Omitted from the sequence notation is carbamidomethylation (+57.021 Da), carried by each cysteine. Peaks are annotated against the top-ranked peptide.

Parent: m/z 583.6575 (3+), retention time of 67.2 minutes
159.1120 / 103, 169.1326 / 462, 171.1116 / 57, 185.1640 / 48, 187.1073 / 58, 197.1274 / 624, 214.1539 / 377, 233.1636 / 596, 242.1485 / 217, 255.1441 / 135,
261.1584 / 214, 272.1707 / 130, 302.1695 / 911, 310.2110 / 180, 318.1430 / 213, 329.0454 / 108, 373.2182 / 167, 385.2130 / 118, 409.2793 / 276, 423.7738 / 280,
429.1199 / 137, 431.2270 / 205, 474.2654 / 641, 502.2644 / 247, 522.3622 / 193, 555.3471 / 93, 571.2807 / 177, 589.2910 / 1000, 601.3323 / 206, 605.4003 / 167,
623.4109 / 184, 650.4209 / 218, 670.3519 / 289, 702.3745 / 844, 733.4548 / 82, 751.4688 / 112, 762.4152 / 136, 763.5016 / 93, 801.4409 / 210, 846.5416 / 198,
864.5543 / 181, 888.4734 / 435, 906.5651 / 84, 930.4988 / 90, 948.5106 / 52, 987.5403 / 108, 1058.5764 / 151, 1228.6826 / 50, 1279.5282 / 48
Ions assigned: 589.2910 -> y5, 702.3745 -> y6, 474.2654 -> y4, 233.1636 -> a2, 888.4734 -> y8, 502.2644 -> int. PYGIA, 242.1485 -> int. GIA, 261.1584 -> b2, 318.1430 -> int. PYG, 801.4409 -> y7, 601.3323 -> int. PYGIAV, 431.2270 -> int. LPYG, 571.2807 -> y5-H2O, 373.2182 -> y3, 1058.5764 -> y10, 762.4152 -> b7, 255.1441 -> y2-NH3, 272.1707 -> y2, 987.5403 -> y9, 159.1120 -> int. VS-CO, 930.4988 -> b9-H2O, 187.1073 -> int. VS, 171.1116 -> int. GI, 948.5106 -> b9, 1228.6826 -> y12
Proposed sequence: FLPYGIAVSVLDTTPR (confident)
Elemental formula: C82H129N19O23
Calculated monoisotopic mass: 1747.9509 Da
Protein: Transmembrane protein (MSMEI_3598, I7GA82)
Position in protein: 112-127
Residues the ladder does not order: F1-L2, P3-Y4, G5-I6, P15-R16

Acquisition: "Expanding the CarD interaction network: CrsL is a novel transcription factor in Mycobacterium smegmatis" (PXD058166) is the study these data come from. The sample was obtained from Mycolicibacterium smegmatis. The sample: material: cells; genotype: ApeB-FLAG; treatment: anhydrotetracycline induction; dose: 10 ng/mL anhydrotetracycline; time: stationary phase (24 h); medium: Middlebrook 7H9 with 0.2% glycerol and 0.05% Tween 80; extract: anti-FLAG immunoprecipitation eluate. Proteins were subjected to digestion with trypsin. Spectra were recorded on Orbitrap Fusion Lumos using HCD fragmentation.